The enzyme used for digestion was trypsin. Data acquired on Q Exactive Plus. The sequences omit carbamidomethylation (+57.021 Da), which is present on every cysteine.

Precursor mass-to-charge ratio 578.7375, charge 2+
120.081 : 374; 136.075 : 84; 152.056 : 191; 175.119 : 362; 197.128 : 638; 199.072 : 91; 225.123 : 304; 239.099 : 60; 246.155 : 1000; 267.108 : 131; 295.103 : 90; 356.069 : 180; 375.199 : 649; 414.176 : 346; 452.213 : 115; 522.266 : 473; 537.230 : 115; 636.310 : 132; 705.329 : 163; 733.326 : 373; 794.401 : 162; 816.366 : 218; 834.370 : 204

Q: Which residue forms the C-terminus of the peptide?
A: Arginine, i.e. R.

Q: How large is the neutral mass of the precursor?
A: A neutral mass of 1155.460 Da follows from (m/z − 1.00728) × 2.

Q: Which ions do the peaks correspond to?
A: y1 +R = 175.12, y2 +A = 246.16, y3 +E = 375.20, y4 +F = 522.27, y6 +GG = 636.31, b2 +[Gln->pyro-Glu]-QL = 225.12, y7-H3PO4 = 705.33, y8-H3PO4 = 834.37, b6-H3PO4 = 537.23, a2 = 197.13, imm(F) = 120.08

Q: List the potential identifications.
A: [Gln->pyro-Glu]-QLES[Phospho]GGFEAR 99%

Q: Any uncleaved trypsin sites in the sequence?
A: The peptide contains none.

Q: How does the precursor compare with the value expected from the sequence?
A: The expected m/z is 578.7372, making the error +0.6 ppm.

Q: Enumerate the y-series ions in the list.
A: y1, y2, y3, y4 and y6.

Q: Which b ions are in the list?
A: b2.